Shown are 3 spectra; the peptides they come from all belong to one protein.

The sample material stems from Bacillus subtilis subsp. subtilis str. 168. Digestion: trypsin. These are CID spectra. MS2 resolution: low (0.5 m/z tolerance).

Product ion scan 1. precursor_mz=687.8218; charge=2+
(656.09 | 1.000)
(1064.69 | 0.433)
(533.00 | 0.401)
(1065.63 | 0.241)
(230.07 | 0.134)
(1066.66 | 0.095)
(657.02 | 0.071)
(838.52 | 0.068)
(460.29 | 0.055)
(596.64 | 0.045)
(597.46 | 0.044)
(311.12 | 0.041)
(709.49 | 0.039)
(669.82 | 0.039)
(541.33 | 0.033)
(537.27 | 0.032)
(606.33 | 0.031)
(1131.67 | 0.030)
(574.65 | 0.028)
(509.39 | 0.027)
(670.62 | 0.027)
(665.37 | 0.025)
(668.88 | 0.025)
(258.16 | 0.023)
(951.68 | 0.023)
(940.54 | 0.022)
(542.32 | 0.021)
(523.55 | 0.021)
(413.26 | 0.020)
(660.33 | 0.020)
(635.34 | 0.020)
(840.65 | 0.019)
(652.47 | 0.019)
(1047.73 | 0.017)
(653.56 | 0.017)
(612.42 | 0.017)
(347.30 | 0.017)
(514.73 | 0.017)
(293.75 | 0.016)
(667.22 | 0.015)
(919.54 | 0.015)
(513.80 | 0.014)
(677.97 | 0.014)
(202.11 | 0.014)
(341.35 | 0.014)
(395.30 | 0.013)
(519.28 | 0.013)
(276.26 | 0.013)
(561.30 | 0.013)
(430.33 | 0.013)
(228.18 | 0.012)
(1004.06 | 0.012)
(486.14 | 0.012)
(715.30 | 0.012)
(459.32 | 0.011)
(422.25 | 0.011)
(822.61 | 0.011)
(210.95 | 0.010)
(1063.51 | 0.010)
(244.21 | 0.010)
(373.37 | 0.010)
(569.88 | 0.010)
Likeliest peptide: YM[Oxidation]PEELSHQPK
Reliability: very high, 99%
Identified fragments: 311.12: b2; 509.39: y4; 533.00: y9^2+; 537.27: b4; 709.49: y6; 838.52: y7; 1064.69: y9; 1065.63: y9 isotope; 1131.67: b9

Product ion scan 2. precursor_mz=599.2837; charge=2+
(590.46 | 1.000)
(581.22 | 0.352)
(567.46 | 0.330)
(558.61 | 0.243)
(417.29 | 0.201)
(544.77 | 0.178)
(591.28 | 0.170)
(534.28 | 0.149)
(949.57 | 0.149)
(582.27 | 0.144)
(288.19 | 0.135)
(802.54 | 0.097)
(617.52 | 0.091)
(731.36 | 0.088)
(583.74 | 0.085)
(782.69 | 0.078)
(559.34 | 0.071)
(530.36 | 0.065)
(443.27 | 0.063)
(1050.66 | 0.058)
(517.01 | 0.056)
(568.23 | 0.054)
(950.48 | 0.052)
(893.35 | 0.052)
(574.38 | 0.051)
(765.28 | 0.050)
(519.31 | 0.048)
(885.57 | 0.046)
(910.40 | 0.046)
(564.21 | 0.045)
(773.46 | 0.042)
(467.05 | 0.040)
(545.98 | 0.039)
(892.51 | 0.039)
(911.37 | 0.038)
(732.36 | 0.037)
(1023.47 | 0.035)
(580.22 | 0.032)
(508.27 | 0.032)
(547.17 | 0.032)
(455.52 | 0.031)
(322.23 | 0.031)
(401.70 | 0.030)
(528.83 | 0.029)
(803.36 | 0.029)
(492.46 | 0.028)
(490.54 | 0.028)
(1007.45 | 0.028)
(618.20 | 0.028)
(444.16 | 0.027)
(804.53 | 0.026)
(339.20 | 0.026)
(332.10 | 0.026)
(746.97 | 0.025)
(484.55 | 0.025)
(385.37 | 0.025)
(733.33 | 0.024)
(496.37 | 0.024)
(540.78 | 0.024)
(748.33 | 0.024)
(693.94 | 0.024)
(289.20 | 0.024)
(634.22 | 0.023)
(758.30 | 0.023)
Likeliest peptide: M[Oxidation]TM[Oxidation]ANSLELR
Reliability: very high, 99%
Identified fragments: 288.19: y2; 417.29: y3; 530.36: y4; 564.21: b5-NH3; 581.22: b5; 582.27: b5 isotope; 590.46: prec-H2O^2+; 617.52: y5; 731.36: y6; 732.36: y6 isotope; 802.54: y7; 803.36: y7 isotope; 892.51: b8-H2O; 893.35: b8-NH3; 910.40: b8; 949.57: y8; 950.48: y8 isotope; 1023.47: b9; 1050.66: y9

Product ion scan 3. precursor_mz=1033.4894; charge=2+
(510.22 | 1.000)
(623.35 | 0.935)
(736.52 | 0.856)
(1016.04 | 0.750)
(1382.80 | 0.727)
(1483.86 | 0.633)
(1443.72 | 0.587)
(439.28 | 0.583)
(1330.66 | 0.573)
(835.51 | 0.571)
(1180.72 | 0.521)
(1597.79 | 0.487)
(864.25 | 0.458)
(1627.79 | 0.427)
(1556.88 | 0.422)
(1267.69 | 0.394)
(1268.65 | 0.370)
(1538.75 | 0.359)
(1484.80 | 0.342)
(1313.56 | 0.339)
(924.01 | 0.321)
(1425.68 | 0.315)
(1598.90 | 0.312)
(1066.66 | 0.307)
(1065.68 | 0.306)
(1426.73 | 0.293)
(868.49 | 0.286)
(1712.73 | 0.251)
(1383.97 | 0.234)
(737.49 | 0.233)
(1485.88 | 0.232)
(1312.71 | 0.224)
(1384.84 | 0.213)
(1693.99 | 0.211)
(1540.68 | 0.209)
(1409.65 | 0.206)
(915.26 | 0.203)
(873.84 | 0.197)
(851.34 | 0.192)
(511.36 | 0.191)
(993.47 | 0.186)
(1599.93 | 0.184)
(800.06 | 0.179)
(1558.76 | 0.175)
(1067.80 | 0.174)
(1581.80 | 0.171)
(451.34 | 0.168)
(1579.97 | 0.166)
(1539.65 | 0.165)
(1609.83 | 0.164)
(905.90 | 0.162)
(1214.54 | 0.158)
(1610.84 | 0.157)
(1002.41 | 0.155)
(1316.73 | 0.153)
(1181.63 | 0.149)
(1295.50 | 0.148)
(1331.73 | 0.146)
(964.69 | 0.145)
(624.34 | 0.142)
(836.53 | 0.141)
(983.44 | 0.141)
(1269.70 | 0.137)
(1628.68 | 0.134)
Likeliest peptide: GYTFNTDSDTEVLLATYR
Reliability: very high, 99%
Identified fragments: 439.28: y3; 451.34: b4-H2O; 510.22: y4; 511.36: y4 isotope; 623.35: y5; 624.34: y5 isotope; 736.52: y6; 737.49: y6 isotope; 835.51: y7; 836.53: y7 isotope; 868.49: b8-H2O; 964.69: y8; 983.44: b9-H2O; 1065.68: y9; 1180.72: y10; 1181.63: y10 isotope; 1214.54: b11-NH3; 1267.69: y11; 1268.65: y11 isotope; 1313.56: b12-NH3; 1330.66: b12; 1331.73: b12 isotope; 1382.80: y12; 1383.97: y12 isotope; 1425.68: b13-H2O; 1443.72: b13; 1483.86: y13; 1484.80: y13 isotope; 1538.75: b14-H2O; 1539.65: b14-H2O isotope; 1556.88: b14; 1597.79: y14; 1598.90: y14 isotope; 1609.83: b15-H2O; 1627.79: b15; 1628.68: b15 isotope

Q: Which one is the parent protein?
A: Asparagine synthetase [glutamine-hydrolyzing] 1 (asnB, P54420).

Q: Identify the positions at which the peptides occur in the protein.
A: GYTFNTDSDTEVLLATYR (94-111), MTMANSLELR (488-497), YMPEELSHQPK (617-627).

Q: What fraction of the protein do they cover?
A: 6%, that is 39 of 632 residues.